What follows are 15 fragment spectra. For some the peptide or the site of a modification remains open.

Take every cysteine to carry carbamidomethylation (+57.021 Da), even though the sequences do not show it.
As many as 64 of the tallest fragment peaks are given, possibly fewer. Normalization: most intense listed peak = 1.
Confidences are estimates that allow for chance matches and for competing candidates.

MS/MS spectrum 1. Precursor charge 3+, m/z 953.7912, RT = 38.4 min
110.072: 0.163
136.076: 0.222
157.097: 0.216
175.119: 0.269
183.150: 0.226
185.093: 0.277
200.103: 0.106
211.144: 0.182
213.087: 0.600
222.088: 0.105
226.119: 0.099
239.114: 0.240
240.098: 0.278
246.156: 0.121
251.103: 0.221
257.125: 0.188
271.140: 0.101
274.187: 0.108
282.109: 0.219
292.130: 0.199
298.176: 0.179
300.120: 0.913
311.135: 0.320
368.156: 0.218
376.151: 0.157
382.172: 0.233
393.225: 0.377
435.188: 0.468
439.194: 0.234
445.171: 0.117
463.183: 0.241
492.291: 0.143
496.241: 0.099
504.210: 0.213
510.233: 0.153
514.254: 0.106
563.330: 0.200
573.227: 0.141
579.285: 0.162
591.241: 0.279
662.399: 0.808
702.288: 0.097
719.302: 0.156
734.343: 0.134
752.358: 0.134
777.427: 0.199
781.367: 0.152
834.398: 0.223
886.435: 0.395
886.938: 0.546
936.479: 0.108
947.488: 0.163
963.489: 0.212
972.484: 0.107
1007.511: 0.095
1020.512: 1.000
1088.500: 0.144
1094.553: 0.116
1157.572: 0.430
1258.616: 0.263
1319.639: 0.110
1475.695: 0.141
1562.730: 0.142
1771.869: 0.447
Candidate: SPDYQQQAAVPLSSETHGGEDVAVFAR
Confidence: 0.99
Matched peaks: H immonium at 110.072; Y immonium at 136.076; a2 at 157.097; y1 at 175.119; internal-PL-CO at 183.150; b2 at 185.093; internal-QA at 200.103; internal-PL at 211.144; internal-PD at 213.087; internal-TH at 239.114; y2 at 246.156; internal-QQ at 257.125; internal-QAA at 271.140; b3-H2O at 282.109; internal-YQ at 292.130; internal-PLS at 298.176; b3 at 300.120; internal-ETH at 368.156; internal-PDY at 376.151; y3 at 393.225; a4 at 435.188; b4-H2O at 445.171; b4 at 463.183; y4 at 492.291; internal-PDYQ at 504.210; internal-PLSSE at 514.254; y5 at 563.330; b5-H2O at 573.227; y11(2+) at 579.285; b5 at 591.241; y6 at 662.399; b6 at 719.302; y7 at 777.427; y15(2+) at 781.367; y17(2+) at 886.435; y17(2+) isotope at 886.938; y9 at 963.489; y10 at 1020.512; b10 at 1088.500; y11 at 1157.572; y12 at 1258.616; y17 at 1771.869

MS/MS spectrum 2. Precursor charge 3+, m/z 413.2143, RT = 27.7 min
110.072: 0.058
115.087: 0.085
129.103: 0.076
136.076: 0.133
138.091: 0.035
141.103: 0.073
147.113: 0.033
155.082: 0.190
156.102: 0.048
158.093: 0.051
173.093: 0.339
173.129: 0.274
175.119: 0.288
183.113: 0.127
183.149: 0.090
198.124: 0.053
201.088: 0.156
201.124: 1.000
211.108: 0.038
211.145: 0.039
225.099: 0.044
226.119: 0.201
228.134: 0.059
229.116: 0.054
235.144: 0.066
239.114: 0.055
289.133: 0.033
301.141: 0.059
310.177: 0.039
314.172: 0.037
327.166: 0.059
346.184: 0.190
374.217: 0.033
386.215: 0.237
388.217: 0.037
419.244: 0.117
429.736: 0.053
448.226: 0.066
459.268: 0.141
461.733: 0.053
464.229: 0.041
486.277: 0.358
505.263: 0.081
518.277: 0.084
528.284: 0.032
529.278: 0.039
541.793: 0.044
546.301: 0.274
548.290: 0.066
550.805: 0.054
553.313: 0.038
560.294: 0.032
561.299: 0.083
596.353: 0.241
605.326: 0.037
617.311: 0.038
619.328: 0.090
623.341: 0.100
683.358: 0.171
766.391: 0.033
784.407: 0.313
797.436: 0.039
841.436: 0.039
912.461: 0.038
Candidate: DLPQTHSLGNR
Confidence: 0.99
Matched peaks: H immonium at 110.072; y1-NH3 at 158.093; y1 at 175.119; a2 at 201.124; b2-H2O at 211.108; b2 at 229.116; internal-PQT at 327.166; y3 at 346.184; y8-NH3(2+) at 448.226; y4 at 459.268; internal-PQTH at 464.229; y9(2+) at 505.263; y5-H2O at 528.284; y5-NH3 at 529.278; y5 at 546.301; y6 at 683.358; y7-H2O at 766.391; y7 at 784.407; y8 at 912.461

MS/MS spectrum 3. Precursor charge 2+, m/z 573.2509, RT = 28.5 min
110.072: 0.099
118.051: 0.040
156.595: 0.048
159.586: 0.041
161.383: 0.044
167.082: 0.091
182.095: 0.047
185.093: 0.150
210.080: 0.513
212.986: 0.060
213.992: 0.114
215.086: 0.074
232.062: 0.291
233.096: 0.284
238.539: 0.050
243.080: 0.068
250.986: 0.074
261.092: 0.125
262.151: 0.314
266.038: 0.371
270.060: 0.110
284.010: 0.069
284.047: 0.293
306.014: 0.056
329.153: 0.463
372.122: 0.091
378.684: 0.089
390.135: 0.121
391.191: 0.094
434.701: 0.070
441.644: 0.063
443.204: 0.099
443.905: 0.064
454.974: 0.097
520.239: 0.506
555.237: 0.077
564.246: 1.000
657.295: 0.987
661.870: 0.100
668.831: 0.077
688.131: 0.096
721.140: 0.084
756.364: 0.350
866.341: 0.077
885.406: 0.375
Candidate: EMEVHEESR
Confidence: 0.99
Matched peaks: H immonium at 110.072; a2 at 233.096; b2-H2O at 243.080; b2 at 261.092; y2 at 262.151; y5(2+) at 329.153; b3-H2O at 372.122; y6(2+) at 378.684; b3 at 390.135; y3 at 391.191; y7-NH3(2+) at 434.701; y7(2+) at 443.204; y4 at 520.239; parent-H2O(2+) at 564.246; y5 at 657.295; y6 at 756.364; b7-H2O at 866.341; y7 at 885.406

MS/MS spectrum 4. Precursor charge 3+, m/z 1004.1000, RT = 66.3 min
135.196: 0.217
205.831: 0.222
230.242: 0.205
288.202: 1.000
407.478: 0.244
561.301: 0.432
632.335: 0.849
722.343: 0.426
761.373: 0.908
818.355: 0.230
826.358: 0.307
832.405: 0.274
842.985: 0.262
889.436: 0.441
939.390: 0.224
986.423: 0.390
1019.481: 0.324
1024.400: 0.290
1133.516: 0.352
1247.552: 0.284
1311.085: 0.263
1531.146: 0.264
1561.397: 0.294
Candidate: STPHVAEPAENEQDEQDENGAEASADLR with an M+1 precursor
Confidence: 0.75
Close rivals: STPHVAEPAENEQDEQ(deam)DENGAEASADLR, probability 0.05; none of these, probability 0.20
Matched peaks under the best match: y2 at 288.202; y5 at 561.301; y6 at 632.335; b7 at 722.343; y7 at 761.373; y8 at 832.405; y9 at 889.436; b17(2+) at 939.390; b10 at 1019.481; b11 at 1133.516; y12 at 1247.552

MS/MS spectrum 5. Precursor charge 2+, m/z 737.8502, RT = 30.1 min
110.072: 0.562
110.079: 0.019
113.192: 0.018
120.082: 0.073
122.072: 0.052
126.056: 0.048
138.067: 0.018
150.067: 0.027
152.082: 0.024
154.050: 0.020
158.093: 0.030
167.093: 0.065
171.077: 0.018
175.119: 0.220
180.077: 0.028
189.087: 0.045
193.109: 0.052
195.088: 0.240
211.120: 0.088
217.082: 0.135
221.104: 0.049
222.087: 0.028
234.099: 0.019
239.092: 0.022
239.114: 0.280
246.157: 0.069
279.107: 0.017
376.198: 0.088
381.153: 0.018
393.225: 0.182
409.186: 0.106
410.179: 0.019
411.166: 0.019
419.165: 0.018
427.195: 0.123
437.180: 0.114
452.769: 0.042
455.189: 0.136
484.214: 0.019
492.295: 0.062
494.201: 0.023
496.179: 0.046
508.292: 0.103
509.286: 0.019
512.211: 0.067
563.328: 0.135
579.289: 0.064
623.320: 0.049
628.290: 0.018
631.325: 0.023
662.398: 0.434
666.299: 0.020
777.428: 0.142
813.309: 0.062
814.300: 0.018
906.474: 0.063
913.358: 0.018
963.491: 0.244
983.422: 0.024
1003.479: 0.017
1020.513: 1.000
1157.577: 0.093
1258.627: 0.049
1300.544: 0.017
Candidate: SETHGGEDVAVFAR
Confidence: 0.99
Matched peaks: H immonium at 110.072; F immonium at 120.082; y1-NH3 at 158.093; internal-HG-CO at 167.093; y1 at 175.119; a2 at 189.087; internal-HG at 195.088; internal-TH-CO at 211.120; b2 at 217.082; internal-TH-H2O at 221.104; internal-TH at 239.114; y2 at 246.157; y3-NH3 at 376.198; internal-HGGE at 381.153; y3 at 393.225; a4 at 427.195; b4-H2O at 437.180; b4 at 455.189; a5 at 484.214; y4 at 492.295; b5-H2O at 494.201; b5 at 512.211; y5 at 563.328; y11(2+) at 579.289; y6 at 662.398; y7 at 777.428; b8 at 813.309; y8 at 906.474; y9 at 963.491; y10-NH3 at 1003.479; y10 at 1020.513; y11 at 1157.577; y12 at 1258.627

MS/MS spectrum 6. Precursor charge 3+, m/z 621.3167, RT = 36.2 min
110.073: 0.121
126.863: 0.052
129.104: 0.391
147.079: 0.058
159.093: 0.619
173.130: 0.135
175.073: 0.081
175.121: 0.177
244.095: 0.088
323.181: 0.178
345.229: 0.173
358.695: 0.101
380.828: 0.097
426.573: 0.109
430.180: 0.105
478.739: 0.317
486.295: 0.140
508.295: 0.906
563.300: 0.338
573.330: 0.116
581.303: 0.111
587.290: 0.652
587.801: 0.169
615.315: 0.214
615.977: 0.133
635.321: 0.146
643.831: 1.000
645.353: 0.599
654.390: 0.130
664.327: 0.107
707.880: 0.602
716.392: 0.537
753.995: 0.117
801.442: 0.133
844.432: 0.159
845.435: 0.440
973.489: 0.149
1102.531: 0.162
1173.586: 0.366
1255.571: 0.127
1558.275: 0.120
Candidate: (carb)-M(ox)EKKLAEQEAHYAVR
Confidence: 0.99
Matched peaks: H immonium at 110.073; y1 at 175.121; y5(2+) at 323.181; y3 at 345.229; y6(2+) at 358.695; b3-H2O at 430.180; y8-NH3(2+) at 478.739; y4 at 508.295; y10(2+) at 587.290; parent-H2O(3+) at 615.315; y11-NH3(2+) at 635.321; y11(2+) at 643.831; y5 at 645.353; y12(2+) at 707.880; y6 at 716.392; b14(2+) at 844.432; y7 at 845.435; y8 at 973.489; y9 at 1102.531; y10 at 1173.586

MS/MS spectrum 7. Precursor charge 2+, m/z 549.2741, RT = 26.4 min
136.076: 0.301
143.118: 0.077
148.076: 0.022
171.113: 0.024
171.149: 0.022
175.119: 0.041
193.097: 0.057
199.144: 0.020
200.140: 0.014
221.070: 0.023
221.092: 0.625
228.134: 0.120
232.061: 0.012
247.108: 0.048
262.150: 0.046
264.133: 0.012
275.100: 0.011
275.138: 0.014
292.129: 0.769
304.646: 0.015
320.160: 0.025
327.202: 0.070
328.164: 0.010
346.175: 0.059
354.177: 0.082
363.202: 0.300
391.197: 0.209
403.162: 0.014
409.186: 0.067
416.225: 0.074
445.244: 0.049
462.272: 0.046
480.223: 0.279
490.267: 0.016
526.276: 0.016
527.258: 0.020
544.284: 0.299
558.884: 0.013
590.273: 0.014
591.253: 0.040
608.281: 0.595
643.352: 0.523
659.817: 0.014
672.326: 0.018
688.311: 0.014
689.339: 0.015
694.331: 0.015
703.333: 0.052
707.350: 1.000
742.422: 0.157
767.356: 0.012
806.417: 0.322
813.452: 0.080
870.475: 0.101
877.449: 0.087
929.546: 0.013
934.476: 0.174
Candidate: YGAVVQAM(ox)SR
Confidence: 0.99
Matched peaks: Y immonium at 136.076; internal-AV-CO at 143.118; internal-AV at 171.113; internal-VV-CO at 171.149; y1 at 175.119; a2 at 193.097; internal-VV at 199.144; internal-VQ-CO at 200.140; b2 at 221.092; internal-VQ at 228.134; y2 at 262.150; a3 at 264.133; b3 at 292.129; y5(2+) at 304.646; internal-VVQ at 327.202; y6(2+) at 354.177; a4 at 363.202; b4 at 391.197; y3 at 409.186; y4-CH4SO at 416.225; a5 at 462.272; y4 at 480.223; b5 at 490.267; y5-CH4SO at 544.284; y5-H2O at 590.273; y5-NH3 at 591.253; y5 at 608.281; y6-CH4SO at 643.352; y6-H2O at 689.339; y6 at 707.350; y7-CH4SO at 742.422; y7 at 806.417; y8-CH4SO at 813.452; y9-CH4SO at 870.475; y8 at 877.449; y9 at 934.476

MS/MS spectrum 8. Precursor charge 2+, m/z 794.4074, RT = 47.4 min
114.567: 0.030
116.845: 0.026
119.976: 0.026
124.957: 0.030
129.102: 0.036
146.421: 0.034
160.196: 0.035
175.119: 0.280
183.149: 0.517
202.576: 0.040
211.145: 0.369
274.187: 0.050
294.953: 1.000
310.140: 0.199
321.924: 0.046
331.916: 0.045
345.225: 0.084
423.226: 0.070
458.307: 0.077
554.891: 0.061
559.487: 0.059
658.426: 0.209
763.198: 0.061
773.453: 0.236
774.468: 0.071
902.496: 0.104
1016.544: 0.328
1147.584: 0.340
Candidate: ETPLMNEDSILAVR
Confidence: 0.99
Matched peaks: y1 at 175.119; internal-PL-CO at 183.149; internal-PL at 211.145; y2 at 274.187; b3-H2O at 310.140; y3 at 345.225; b4-H2O at 423.226; y4 at 458.307; y6 at 658.426; y7 at 773.453; y8 at 902.496; y9 at 1016.544; y10 at 1147.584

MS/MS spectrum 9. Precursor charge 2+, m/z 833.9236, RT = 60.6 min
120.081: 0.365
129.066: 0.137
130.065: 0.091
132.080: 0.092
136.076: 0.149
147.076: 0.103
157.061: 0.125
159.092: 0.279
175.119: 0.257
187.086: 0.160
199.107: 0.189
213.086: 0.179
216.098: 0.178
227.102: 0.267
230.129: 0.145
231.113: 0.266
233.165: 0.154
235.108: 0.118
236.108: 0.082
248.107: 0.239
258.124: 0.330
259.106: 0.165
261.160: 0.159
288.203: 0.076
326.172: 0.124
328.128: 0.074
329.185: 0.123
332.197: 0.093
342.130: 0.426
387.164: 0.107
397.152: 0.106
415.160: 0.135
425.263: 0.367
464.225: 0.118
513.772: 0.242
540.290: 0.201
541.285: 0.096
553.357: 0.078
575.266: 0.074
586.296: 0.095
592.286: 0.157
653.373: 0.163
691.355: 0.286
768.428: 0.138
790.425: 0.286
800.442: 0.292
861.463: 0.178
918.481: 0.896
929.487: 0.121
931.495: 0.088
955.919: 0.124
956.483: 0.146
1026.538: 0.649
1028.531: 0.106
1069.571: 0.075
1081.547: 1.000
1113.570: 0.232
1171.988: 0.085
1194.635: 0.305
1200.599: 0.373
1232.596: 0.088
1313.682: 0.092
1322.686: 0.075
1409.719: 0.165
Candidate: AWSQLYGAVVQAMSR
Confidence: 0.99
Matched peaks: Y immonium at 136.076; W immonium at 159.092; y1 at 175.119; a2 at 230.129; b2 at 258.124; y4 at 464.225; y5-NH3 at 575.266; b5 at 586.296; y5 at 592.286; y6 at 691.355; y7 at 790.425; y8 at 861.463; y9 at 918.481; y10 at 1081.547; y11 at 1194.635; y12 at 1322.686; y13 at 1409.719

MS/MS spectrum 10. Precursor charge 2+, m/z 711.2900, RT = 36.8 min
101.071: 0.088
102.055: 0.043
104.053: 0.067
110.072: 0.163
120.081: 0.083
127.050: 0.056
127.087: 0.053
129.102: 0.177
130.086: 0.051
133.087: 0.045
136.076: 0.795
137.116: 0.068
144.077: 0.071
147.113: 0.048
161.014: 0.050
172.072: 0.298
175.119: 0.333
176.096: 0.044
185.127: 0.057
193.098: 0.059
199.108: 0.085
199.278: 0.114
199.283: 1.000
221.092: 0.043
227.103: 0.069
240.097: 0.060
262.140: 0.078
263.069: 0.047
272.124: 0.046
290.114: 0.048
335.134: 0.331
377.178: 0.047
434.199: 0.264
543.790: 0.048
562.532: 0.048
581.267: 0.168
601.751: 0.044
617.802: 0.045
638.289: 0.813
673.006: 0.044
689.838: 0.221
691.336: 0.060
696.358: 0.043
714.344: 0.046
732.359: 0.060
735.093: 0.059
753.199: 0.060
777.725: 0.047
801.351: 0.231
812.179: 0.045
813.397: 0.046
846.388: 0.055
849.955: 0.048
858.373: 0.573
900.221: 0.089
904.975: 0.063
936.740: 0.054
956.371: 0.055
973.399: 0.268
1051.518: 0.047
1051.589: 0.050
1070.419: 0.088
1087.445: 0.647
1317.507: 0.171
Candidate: NGYNDGYGFGSDR
Confidence: 0.99
Matched peaks: F immonium at 120.081; Y immonium at 136.076; a2 at 144.077; b2 at 172.072; y1 at 175.119; internal-GY-CO at 193.098; internal-GY at 221.092; b3 at 335.134; y3 at 377.178; y4 at 434.199; y5 at 581.267; y6 at 638.289; y7 at 801.351; y8 at 858.373; y9-NH3 at 956.371; y9 at 973.399; y10-NH3 at 1070.419; y10 at 1087.445

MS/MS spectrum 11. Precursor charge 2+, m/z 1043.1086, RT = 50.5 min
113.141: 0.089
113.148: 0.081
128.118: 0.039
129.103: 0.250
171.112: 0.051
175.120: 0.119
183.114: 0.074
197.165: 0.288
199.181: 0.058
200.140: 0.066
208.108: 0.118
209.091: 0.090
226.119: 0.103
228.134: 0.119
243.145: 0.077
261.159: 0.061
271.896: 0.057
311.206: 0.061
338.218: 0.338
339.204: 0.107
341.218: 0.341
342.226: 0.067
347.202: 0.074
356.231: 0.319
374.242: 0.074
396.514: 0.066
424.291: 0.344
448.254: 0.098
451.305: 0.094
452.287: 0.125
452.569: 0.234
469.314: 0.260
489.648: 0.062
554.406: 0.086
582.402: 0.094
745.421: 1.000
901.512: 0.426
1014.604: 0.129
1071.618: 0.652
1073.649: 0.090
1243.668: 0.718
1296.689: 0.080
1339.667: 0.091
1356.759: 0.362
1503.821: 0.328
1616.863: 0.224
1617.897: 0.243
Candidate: KNLILFLGDGLGVPTVTATR
Confidence: 0.99
Matched peaks: internal-LG at 171.112; y1 at 175.120; internal-NL-CO at 200.140; b2-NH3 at 226.119; internal-NL at 228.134; b2 at 243.145; internal-LF at 261.159; b3-H2O at 338.218; b3-NH3 at 339.204; internal-NLI at 341.218; y3 at 347.202; b3 at 356.231; y4 at 448.254; b4-H2O at 451.305; b4-NH3 at 452.287; b4 at 469.314; a5 at 554.406; b5 at 582.402; y7 at 745.421; y9 at 901.512; b9 at 1014.604; b10 at 1071.618; y13 at 1243.668; y14 at 1356.759; y15 at 1503.821

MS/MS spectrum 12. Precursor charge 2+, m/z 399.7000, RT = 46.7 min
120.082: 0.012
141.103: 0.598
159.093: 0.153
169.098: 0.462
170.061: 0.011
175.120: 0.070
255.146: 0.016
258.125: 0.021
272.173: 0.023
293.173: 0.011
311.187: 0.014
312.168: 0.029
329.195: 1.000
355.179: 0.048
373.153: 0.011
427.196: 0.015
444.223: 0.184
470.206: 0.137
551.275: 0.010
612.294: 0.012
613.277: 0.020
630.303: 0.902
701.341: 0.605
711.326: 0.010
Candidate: PAWDGPR
Confidence: 0.99
Matched peaks: a2 at 141.103; W immonium at 159.093; b2 at 169.098; y1 at 175.120; y2-NH3 at 255.146; internal-AW at 258.125; y2 at 272.173; y3-H2O at 311.187; y3-NH3 at 312.168; y3 at 329.195; b3 at 355.179; internal-AWD at 373.153; y4-NH3 at 427.196; y4 at 444.223; b4 at 470.206; y5-H2O at 612.294; y5-NH3 at 613.277; y5 at 630.303; y6 at 701.341

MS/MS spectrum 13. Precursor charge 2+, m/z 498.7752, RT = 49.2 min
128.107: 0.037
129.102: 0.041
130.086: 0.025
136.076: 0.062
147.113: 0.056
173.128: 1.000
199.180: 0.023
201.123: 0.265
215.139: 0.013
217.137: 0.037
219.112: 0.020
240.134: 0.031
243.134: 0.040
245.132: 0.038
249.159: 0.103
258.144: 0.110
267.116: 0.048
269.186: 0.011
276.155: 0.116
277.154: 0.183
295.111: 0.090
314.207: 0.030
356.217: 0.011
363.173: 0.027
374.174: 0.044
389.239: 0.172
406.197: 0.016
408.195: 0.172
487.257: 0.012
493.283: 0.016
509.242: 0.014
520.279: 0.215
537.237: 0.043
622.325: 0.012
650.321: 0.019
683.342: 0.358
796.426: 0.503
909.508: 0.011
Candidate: SLLYMLEK
Confidence: 0.99
Matched peaks: y1-H2O at 129.102; y1-NH3 at 130.086; Y immonium at 136.076; y1 at 147.113; a2 at 173.128; b2 at 201.123; internal-LE-CO at 215.139; internal-ML-CO at 217.137; internal-LE at 243.134; internal-ML at 245.132; internal-LY-CO at 249.159; y2-H2O at 258.144; internal-YM-CO at 267.116; y2 at 276.155; internal-LY at 277.154; internal-YM at 295.111; b3 at 314.207; internal-MLE at 374.174; y3 at 389.239; internal-LYM at 408.195; y4 at 520.279; internal-YMLE at 537.237; y5 at 683.342; y6 at 796.426; y7 at 909.508

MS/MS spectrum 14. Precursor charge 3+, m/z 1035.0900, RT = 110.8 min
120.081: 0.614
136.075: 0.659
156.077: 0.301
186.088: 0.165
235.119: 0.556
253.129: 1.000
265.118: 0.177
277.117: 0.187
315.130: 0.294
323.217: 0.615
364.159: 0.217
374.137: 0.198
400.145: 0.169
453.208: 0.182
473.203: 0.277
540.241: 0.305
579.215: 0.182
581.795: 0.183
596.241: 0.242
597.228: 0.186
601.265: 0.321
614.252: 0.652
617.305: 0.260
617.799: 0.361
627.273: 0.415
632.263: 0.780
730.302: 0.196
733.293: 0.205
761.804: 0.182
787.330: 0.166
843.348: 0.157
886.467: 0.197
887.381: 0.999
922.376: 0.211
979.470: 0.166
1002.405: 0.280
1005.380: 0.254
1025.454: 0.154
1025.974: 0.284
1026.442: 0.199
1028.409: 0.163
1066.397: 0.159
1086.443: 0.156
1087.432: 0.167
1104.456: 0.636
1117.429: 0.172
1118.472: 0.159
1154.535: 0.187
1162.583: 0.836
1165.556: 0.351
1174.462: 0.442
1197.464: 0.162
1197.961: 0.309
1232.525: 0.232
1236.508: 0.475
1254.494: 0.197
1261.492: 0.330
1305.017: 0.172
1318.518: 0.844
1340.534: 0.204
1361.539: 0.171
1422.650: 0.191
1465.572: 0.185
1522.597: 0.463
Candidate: QGSGSSQPM(ox)EVQEGYGFGSGDDPYSSAEPH
Confidence: 0.99
Matched peaks: F immonium at 120.081; Y immonium at 136.075; y1 at 156.077; b2 at 186.088; y2-H2O at 235.119; y2 at 253.129; internal-QEG at 315.130; y3-H2O at 364.159; internal-PM(ox)E at 374.137; b5-NH3 at 400.145; y4 at 453.208; internal-PM(ox)EV at 473.203; y5 at 540.241; internal-PM(ox)EVQ at 601.265; b7-H2O at 614.252; y6 at 627.273; b7 at 632.263; internal-PM(ox)EVQE at 730.302; y14(2+) at 733.293; y15(2+) at 761.804; y16(2+) at 843.348; y8 at 887.381; y9 at 1002.405; b10 at 1005.380; b11-H2O at 1086.443; b11-NH3 at 1087.432; b11 at 1104.456; y10 at 1117.429; y11 at 1174.462; b12 at 1232.525; y23(2+) at 1236.508; y12 at 1261.492; y13 at 1318.518; b13 at 1361.539; y14 at 1465.572; y15 at 1522.597

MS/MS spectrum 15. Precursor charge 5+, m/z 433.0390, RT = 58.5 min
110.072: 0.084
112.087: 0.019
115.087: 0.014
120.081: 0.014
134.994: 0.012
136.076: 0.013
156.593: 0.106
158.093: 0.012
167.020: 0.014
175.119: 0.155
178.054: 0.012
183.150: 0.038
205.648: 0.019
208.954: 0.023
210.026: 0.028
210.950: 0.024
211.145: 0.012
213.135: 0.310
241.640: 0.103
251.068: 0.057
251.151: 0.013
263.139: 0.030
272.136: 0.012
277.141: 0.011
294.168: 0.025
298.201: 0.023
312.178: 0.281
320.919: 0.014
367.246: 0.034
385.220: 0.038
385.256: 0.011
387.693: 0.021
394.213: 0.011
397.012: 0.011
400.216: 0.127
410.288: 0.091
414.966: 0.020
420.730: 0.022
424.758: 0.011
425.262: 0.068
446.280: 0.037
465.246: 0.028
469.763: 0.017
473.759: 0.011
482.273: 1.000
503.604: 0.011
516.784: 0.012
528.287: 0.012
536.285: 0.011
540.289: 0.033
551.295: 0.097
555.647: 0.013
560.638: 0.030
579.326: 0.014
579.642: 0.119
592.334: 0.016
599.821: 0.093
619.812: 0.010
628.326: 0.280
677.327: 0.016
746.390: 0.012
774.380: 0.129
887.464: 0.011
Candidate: PIRDPLRDPYRELDIHR
Confidence: 0.99
Matched peaks: H immonium at 110.072; R-NH3 immonium at 112.087; Y immonium at 136.076; y2(2+) at 156.593; y1-NH3 at 158.093; y1 at 175.119; a2 at 183.150; b2 at 211.145; y3(2+) at 213.135; b4(2+) at 241.640; internal-IH at 251.151; internal-RD at 272.136; y2-H2O at 294.168; y2 at 312.178; b3 at 367.246; internal-IRD at 385.220; y9(3+) at 400.216; b7(2+) at 424.758; y3 at 425.262; b4-NH3 at 465.246; y7(2+) at 469.763; b8-NH3(2+) at 473.759; b4 at 482.273; b12(3+) at 503.604; y12(3+) at 528.287; y4 at 540.289; y8(2+) at 551.295; y13(3+) at 560.638; b5 at 579.326; b14(3+) at 579.642; y9(2+) at 599.821; b12-NH3(2+) at 746.390; internal-PYRELD at 774.380

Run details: Species: Homo sapiens. Fragmentation method: HCD.